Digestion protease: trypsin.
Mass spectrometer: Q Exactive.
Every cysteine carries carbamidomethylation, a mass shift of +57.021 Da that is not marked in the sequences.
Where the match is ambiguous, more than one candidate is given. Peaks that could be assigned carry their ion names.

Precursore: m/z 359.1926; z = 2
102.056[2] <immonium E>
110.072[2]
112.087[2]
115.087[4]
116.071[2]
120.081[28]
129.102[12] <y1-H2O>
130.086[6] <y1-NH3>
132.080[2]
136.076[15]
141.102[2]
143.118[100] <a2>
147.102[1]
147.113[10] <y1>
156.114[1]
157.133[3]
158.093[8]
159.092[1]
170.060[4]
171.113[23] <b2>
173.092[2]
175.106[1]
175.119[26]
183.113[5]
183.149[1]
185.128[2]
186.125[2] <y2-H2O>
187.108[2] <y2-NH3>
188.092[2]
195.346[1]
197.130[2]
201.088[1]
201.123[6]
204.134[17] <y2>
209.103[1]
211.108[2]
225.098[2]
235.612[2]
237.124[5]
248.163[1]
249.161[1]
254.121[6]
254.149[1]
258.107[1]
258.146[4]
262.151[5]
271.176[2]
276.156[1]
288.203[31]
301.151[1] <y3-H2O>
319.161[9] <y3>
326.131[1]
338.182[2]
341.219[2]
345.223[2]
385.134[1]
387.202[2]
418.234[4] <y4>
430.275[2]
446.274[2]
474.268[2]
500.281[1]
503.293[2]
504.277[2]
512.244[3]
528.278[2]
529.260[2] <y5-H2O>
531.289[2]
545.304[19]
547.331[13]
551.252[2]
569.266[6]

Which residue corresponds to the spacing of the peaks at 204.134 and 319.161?
The spacing comes out at 115.027. That corresponds to aspartate (D), residue mass 115.027.

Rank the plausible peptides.
#1 GIEVDGK (95%)

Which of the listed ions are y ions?
y1, y2, y3 and y4.

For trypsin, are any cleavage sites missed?
No.